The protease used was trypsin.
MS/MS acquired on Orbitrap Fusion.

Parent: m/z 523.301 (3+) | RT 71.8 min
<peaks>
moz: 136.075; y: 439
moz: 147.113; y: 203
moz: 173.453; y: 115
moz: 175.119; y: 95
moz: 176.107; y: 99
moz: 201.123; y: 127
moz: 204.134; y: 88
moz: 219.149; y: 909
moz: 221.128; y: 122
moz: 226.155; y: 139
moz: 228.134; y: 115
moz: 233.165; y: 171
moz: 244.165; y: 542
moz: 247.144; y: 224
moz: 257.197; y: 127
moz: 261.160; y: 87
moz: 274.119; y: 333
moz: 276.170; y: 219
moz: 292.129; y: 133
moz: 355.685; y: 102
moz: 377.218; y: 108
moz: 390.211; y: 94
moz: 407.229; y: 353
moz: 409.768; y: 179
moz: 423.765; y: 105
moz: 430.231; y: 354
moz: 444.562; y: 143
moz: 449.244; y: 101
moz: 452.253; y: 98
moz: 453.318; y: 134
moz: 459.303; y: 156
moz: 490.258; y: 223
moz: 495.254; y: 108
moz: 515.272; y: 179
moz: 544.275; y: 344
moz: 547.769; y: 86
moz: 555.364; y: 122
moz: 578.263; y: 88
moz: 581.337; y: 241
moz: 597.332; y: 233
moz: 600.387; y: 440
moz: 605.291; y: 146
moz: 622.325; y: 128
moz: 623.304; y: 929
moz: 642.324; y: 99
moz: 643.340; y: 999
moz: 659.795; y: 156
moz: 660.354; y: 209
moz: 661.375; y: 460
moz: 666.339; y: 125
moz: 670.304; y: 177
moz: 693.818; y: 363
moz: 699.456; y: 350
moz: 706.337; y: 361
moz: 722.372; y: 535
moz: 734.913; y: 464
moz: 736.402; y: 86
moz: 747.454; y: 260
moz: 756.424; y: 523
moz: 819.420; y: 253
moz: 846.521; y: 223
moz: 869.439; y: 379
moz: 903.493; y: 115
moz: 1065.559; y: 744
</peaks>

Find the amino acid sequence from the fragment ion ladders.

The precursor, m/z 523.301 with charge state 3+, has neutral mass 1566.881 Da.

In the y series, reading runs from the C-terminus and begins at water plus a proton (19.018):
y1 147.113: +128.095 = K
y2 244.165: +97.052 = P
y3 407.229: +163.064 = Y
y5 623.304: +216.075 = maybe C + L/I, or D + T, or E + S; order not shown
y6 722.372: +99.068 = V
y7 869.439: +147.067 = F
y9 1065.559: +196.120 = maybe P + V; order not shown
Gap between the last y ion and the whole peptide (MH+): 502.33 = a gap that this step does not resolve

In the b series, reading runs from the N-terminus and begins at a proton (1.007):
b2 247.144: +246.137 = maybe F + V; order not shown
b? 600.387: +353.243 = a gap that this step does not resolve
b? 699.456: +99.069 = V
b? 846.521: +147.065 = F

From b 247.144, y 1065.559 and the neutral mass: 256.19 = tentatively K + K
From b 600.387, y 1065.559 and the neutral mass: 97.05 = P

Partial sequence: [246.137 Da][256.19 Da]PVFV[216.075 Da]YPK.

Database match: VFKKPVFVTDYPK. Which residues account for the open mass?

The gap of 246.137 is VF, calculated 246.137.
The gap of 256.19 is KK, calculated 256.190.
The gap of 216.075 is TD, calculated 216.075.
The whole peptide comes to 1566.881 Da, against 1566.881 measured.

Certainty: almost certain
Peaks accounted for: 136.075 = immonium Y; 147.113 = y1; 201.123 = int VT; 219.149 = a2; 226.155 = y2-H2O; 244.165 = y2; 247.144 = b2; 257.197 = int KK; 276.170 = int FK; 407.229 = y3; 423.765 = b7²⁺; 453.318 = int KKPV; 581.337 = b10²⁺; 597.332 = y10²⁺; 600.387 = b5; 605.291 = y5-H2O; 623.304 = y5; 661.375 = y11²⁺; 699.456 = b6; 722.372 = y6; 734.913 = y12²⁺; 846.521 = b7; 869.439 = y7; 1065.559 = y9
Another precursor seems to contribute: GSFIVNPEGK, charge 2, m/z 524.28; its peaks: 204.134 = y2; 292.129 = b3; 430.231 = y4; 544.275 = y5; 643.340 = y6; 756.424 = y7; 903.493 = y8